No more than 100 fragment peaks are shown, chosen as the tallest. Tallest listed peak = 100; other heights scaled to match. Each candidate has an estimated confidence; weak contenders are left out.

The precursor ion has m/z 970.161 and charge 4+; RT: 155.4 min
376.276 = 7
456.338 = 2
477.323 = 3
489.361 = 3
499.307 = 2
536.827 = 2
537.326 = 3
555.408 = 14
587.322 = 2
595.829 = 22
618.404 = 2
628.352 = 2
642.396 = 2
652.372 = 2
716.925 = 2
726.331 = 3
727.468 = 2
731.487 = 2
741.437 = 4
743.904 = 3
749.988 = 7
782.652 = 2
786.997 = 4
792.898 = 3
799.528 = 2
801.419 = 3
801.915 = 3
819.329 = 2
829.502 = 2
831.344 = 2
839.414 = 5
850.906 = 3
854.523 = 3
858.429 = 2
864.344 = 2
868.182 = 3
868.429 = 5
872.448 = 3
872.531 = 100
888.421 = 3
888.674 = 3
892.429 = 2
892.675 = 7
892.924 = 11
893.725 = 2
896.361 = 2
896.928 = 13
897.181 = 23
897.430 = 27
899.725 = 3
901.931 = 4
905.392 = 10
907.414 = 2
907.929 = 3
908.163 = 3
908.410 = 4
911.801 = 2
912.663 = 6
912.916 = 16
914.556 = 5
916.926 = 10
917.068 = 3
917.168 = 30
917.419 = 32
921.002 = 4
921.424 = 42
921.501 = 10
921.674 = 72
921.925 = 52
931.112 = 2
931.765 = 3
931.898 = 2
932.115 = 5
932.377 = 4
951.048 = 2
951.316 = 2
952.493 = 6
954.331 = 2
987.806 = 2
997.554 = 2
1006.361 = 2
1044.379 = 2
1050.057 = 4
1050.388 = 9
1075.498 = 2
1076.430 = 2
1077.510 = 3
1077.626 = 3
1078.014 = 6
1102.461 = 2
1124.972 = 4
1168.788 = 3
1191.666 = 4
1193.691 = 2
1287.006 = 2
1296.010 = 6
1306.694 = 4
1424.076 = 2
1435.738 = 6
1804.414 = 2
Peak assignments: 376.28: y1 +K(tmt), 477.32: y2 +T, 727.47: y4 +HI, 595.83: y8++, 652.37: y9++ +I, 792.90: y11++ +S(ph)N, 907.41: y13++ +ND, 456.34: b2 +(tmt)-LI, 555.41: b3 +V, 799.53: b5 +PF, 914.56: b6 +D, 1077.63: b7 +Y, 1191.67: b8 +N, 1306.69: b9 +D, 1435.74: b10 +E, 587.32: y8-NH3++, 743.90: y11-H3PO4++, 801.42: y12-H3PO4++, 858.43: y13-H3PO4++, 801.92: y12-H3PO4++ isotope
Candidate sequences:
1. (tmt)-LIVPFDYNDES(ph)S(ph)NT(ph)NDS(ph)NIPHNDHITK(tmt)	85%
2. none of these	15%
Chemical formula: C149[13C]8H243N39[15N]2O65P4
Theoretical neutral mass: 3876.6129 Da
Share of listed intensity explained: 13%
Bonds covered: 15 of 26
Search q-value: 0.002
From protein: Oxidation resistance protein 1 (PF3D7_0919800, Q8I2V5)
Residues: 875-901
Observed mass: 3876.615 Da
Order taken from the database: L1-I2, P4-F5, S11-T14, N15-D16, S17-N18, P20-D23, H24-I25

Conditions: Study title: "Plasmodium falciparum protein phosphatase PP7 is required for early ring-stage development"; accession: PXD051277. Origin (species): Plasmodium falciparum 3D7. The sample: strain: 3D7 DiCre PP7-HA:loxP; material: schizonts (saponin-lysed parasite pellet); medium: RPMI 1640 with Albumax II in human erythrocytes; extract: SMOAC phosphopeptide enrichment, basic reversed-phase fractionation; tmt channels: vehicle (DMSO) vs rapamycin-induced PP7 disruption, 5 each; fraction: fraction 4. Protein digestion was performed with trypsin. These are CID spectra acquired on Orbitrap Eclipse.